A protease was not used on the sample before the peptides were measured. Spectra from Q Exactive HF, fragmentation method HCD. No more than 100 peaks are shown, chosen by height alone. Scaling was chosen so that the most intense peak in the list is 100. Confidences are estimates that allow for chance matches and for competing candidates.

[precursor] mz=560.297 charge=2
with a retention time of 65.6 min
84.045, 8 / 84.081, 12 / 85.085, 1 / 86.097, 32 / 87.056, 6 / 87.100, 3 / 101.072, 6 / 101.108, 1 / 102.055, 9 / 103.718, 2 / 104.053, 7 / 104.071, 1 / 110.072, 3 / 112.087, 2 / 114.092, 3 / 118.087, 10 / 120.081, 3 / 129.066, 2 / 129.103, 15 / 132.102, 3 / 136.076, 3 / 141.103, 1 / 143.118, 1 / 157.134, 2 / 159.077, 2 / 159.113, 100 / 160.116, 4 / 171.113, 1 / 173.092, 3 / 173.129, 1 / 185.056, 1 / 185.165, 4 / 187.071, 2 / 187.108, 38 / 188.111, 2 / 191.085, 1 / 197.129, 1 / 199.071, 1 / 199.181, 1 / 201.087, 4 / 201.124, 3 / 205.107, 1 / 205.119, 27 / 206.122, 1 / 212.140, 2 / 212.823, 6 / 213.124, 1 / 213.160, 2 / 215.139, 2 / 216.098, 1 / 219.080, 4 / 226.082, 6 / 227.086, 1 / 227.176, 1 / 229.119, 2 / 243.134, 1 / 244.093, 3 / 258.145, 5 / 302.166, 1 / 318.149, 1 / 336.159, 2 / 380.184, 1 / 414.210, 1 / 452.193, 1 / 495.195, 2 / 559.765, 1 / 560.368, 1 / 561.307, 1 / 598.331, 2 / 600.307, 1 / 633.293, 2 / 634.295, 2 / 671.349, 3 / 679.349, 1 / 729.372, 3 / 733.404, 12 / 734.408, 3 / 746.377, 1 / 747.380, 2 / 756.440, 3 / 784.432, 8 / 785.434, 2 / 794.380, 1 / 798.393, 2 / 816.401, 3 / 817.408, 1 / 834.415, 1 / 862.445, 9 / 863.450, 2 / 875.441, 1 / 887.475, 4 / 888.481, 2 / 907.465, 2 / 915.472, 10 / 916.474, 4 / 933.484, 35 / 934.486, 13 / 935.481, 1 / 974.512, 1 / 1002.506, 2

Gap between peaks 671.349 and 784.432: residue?
Taking the difference yields 113.083, in agreement with leucine or isoleucine (L/I), residue mass 113.084.

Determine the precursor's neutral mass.
Subtract 1.00728 from the m/z and multiply the result by 2: 1118.579 Da.

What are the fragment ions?
118.087 [y1 +V], 205.119 [y2 +S], 336.159 [y3 +M], 733.404 [y7], 862.445 [y8 +E], 933.484 [y9 +A], 187.108 [b2 +SV], 258.145 [b3 +A], 600.307 [b6 +EGR], 671.349 [b7 +A], 784.432 [b8 +L], 915.472 [b9 +M], 1002.506 [b10 +S], 318.149 [y3-18], 159.113 [a2], 756.440 [a8], 887.475 [a9], 974.512 [a10], 143.118 [int VA-28], 159.077 [int EG-28], 171.113 [int VA], 173.092 [int AE-28], 187.071 [int EG], 191.085 [int MS-28], 201.087 [int AE], 219.080 [int MS], 414.210 [int AEGR], 84.045 [imm(E-18)], 86.097 [imm(L/I)], 102.055 [imm(E)], 104.053 [imm(M)], 112.087 [imm(R-17)], 87.100 [imm(L/I) iso1], 160.116 [a2 iso1], 188.111 [b2 iso1], 206.122 [y2 iso1], 734.408 [y7 iso1], 785.434 [b8 iso1], 863.450 [y8 iso1], 888.481 [a9 iso1], 916.474 [b9 iso1], 934.486 [y9 iso1]

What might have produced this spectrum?
SVAEGRALMSV 0.99

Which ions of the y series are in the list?
y1, y2, y3, y7, y8 and y9.